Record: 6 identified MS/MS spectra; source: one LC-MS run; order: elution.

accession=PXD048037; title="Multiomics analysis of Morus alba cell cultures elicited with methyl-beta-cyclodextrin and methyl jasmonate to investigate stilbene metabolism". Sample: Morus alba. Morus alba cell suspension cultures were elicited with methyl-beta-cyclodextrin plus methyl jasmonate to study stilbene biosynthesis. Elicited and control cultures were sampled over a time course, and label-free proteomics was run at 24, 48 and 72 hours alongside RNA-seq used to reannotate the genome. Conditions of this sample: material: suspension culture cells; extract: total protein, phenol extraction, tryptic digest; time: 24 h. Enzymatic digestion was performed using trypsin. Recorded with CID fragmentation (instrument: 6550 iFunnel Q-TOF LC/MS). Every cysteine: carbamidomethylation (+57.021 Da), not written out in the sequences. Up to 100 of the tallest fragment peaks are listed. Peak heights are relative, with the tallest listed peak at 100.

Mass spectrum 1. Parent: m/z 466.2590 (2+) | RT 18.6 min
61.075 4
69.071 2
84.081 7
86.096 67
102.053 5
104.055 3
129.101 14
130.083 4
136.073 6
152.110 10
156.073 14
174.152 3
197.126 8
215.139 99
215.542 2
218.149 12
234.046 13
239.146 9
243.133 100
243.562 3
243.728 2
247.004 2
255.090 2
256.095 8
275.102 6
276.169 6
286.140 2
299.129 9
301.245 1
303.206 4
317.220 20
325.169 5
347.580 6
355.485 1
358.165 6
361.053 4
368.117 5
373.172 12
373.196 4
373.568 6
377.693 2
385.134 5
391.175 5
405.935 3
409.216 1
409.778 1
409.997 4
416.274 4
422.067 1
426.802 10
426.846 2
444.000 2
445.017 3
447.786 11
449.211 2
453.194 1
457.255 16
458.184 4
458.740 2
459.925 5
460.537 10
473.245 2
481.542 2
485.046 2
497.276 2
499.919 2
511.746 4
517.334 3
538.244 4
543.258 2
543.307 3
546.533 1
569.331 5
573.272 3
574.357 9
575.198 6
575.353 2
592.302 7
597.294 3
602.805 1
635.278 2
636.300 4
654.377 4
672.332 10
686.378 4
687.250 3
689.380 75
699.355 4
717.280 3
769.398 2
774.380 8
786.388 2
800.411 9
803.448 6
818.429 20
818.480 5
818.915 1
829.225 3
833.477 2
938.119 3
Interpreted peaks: 218.149: y2 +AK, 317.220: y3 +V, 517.334: y5 +TV, 574.357: y6 +G, 689.380: y7 +D, 818.429: y8 +E, 243.133: b2 +LE, 358.165: b3 +D, 129.101: y1-H2O, 800.411: y8-H2O, 597.294: b6-H2O, 215.139: a2, 457.255: parent-H2O^2+, 373.172: int DGTV, 84.081: immonium K-NH3, 86.096: immonium L/I
Peptide call: LEDGTVVAK
Assignment confidence: 0.99
Intensity explained: 57%
Residues whose order the peaks leave open: T5-V6, A8-K9

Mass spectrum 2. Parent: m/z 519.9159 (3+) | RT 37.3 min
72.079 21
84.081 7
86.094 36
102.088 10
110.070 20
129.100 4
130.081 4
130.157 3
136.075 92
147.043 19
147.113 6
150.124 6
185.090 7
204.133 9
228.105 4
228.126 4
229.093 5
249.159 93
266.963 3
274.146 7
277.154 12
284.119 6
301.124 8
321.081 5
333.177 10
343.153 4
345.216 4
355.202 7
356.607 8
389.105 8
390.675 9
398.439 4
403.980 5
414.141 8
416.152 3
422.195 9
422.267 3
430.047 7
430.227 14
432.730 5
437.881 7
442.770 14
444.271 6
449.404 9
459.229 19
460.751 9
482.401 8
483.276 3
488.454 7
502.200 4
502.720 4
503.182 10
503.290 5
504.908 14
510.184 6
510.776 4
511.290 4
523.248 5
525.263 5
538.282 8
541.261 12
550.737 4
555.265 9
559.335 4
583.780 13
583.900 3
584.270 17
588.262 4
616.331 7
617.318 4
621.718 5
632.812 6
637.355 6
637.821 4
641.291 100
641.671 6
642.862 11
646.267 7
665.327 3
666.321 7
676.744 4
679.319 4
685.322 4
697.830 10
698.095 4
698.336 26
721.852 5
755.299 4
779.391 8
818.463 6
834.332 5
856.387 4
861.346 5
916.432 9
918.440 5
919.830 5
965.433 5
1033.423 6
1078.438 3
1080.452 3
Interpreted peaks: 147.113: y1 +K, 204.133: y2 +G, 333.177: y3 +E, 430.227: y4 +P, 616.331: y6 +SV, 779.391: y7 +Y, 583.780: y10^2+ +SYH, 641.291: y11^2+ +D, 697.830: y12^2+ +I, 277.154: b2 +YI, 129.100: y1-H2O, 511.290: y5-H2O, 249.159: a2, 72.079: immonium V, 84.081: immonium K-NH3, 86.094: immonium L/I, 110.070: immonium H, 136.075: immonium Y
Peptide call: YIDSYHYSVPEGK
Assignment confidence: 0.99
Intensity explained: 46%
Residues whose order the peaks leave open: S4-H6, S8-V9

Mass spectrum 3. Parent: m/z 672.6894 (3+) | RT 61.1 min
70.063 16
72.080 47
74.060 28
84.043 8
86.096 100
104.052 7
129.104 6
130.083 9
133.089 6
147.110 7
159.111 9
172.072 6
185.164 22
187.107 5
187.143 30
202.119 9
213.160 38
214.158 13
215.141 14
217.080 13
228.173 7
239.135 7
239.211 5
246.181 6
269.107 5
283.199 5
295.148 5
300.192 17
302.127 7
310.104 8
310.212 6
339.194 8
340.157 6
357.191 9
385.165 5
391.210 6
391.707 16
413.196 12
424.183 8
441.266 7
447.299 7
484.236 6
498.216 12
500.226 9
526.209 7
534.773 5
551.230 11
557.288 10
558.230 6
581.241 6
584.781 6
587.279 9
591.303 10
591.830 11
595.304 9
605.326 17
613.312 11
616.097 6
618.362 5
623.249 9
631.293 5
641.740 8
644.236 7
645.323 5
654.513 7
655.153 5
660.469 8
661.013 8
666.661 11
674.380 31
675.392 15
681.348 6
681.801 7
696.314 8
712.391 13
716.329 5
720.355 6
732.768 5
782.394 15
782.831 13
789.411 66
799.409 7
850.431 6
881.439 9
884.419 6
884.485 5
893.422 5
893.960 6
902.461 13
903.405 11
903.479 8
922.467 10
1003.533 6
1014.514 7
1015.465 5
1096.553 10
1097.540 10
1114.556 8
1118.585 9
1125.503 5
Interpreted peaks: 147.110: y1 +K, 74.060: y1^2+, 246.181: y2 +V, 674.380: y7, 789.411: y8 +D, 1003.533: y10 +TI, 1118.585: y11 +D, 902.461: y18^2+, 213.160: b2 +LV, 300.192: b3 +S, 613.312: b6 +PSE, 712.391: b7 +V, 799.409: b8 +S, 1114.556: b11 +VDT, 215.141: y4-NH3^2+, 884.485: y9-H2O, 850.431: y17-NH3^2+, 595.304: b6-H2O, 1096.553: b11-H2O, 185.164: a2, 159.111: int VS-CO, 172.072: int GN, 187.107: int VS, 217.080: int SE, 70.063: immonium P, 72.080: immonium V, 84.043: immonium E-H2O, 86.096: immonium L/I
Peptide call: LVSPSEVSVDTIDGGNTVVK
Assignment confidence: 0.99
Intensity explained: 47%
Residues whose order the peaks leave open: L1-V2, P4-E6, G14-V18

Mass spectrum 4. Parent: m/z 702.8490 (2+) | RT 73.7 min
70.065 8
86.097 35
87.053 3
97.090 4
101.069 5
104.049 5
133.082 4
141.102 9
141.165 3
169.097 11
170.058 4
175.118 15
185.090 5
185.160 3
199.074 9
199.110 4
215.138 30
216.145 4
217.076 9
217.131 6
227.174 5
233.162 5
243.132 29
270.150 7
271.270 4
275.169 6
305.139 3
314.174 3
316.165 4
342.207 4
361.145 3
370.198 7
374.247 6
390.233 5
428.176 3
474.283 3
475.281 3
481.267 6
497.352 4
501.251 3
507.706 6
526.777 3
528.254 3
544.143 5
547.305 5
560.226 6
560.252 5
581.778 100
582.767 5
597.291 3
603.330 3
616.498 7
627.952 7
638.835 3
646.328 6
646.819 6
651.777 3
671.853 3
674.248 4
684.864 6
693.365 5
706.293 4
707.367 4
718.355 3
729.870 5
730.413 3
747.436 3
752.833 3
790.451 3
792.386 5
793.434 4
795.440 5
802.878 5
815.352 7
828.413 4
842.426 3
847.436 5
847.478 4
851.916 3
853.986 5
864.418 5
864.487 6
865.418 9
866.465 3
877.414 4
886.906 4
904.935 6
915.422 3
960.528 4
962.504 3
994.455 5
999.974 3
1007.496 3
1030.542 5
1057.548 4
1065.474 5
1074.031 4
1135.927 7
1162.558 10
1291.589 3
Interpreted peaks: 175.118: y1 +R, 474.283: y3 +WI, 603.330: y4 +E, 718.355: y5 +D, 865.418: y6 +F, 994.455: y7 +E, 1162.558: y9 +PA, 581.778: y9^2+, 1291.589: y10 +E, 243.132: b2 +LE, 215.138: a2, 70.065: immonium P, 86.097: immonium L/I
Peptide call: LEPAEFDEWIR
Assignment confidence: 0.99
Intensity explained: 39%
Residues whose order the peaks leave open: P3-A4, W9-I10

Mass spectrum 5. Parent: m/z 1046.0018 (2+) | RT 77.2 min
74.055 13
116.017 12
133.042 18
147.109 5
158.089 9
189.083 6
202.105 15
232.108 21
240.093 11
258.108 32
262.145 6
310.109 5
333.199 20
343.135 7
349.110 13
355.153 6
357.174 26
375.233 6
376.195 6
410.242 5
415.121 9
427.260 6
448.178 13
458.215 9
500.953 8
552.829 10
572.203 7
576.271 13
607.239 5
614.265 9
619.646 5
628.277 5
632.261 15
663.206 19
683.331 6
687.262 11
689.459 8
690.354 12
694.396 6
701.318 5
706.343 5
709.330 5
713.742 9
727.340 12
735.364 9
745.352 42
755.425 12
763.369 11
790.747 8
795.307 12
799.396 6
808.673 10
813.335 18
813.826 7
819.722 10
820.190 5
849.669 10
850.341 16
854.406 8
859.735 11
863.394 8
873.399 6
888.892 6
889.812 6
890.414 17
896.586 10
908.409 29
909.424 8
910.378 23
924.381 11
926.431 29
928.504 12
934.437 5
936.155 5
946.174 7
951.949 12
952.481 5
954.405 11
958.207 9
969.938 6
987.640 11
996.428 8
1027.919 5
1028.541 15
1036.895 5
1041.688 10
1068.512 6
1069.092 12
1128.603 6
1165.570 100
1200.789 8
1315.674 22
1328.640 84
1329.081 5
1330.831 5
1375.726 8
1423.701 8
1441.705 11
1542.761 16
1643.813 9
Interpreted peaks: 375.233: y3 +LSR, 694.396: y6 +FTA, 854.406: y7 +C, 1068.512: y9 +DV, 1165.570: y10 +P, 1328.640: y11 +Y, 1441.705: y12 +L, 1542.761: y13 +T, 1643.813: y14 +T, 951.949: y16^2+ +CV, 448.178: b4, 763.369: b7 +TTL, 926.431: b8 +Y, 158.089: y1-NH3, 1423.701: y12-H2O, 632.261: b6-H2O, 745.352: b7-H2O, 908.409: b8-H2O, 133.042: immonium C(cam)
Peptide call: TSCVTTLYPDVCFTALSR
Assignment confidence: 0.99
Intensity explained: 35%
Residues whose order the peaks leave open: T1-S2, C3-V4, D10-V11, F13-A15, L16-R18

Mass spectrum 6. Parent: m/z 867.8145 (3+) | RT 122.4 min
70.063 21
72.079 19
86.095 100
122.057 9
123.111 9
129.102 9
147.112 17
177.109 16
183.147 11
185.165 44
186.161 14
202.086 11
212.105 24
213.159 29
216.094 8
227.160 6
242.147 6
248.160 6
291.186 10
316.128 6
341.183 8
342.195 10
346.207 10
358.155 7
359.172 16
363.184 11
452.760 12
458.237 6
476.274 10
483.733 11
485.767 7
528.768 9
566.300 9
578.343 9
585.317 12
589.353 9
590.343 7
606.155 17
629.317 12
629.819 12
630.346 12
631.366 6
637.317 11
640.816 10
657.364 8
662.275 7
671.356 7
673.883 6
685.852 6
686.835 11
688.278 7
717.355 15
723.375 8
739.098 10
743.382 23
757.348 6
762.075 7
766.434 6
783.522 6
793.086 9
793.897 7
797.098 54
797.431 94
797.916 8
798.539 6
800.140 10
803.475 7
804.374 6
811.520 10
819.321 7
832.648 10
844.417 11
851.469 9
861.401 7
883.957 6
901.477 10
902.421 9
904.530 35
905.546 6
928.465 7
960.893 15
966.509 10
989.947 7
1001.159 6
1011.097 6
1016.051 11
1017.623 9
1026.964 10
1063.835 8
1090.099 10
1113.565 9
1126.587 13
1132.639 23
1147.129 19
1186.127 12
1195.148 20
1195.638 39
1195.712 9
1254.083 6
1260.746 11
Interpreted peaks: 147.112: y1 +K, 248.160: y2 +T, 363.184: y3 +D, 476.274: y4 +L, 589.353: y5 +L, 803.475: y7 +TL, 904.530: y8 +T, 1017.623: y9 +I, 1132.639: y10 +D, 1016.051: y18^2+, 1195.148: y21^2+ +PNF, 797.098: y21^3+, 213.159: b2 +VI, 129.102: y1-H2O, 1186.127: y21-H2O^2+, 185.165: a2, 359.172: int PNF, 70.063: immonium P, 72.079: immonium V, 86.095: immonium L/I, 797.431: y21^3+ isotope
Peptide call: VIPNFPKPGIMFQDITTLLLDTK
Assignment confidence: 0.99
Intensity explained: 42%
Residues whose order the peaks leave open: V1-I2, P3-F5, P6-Q13, T17-L18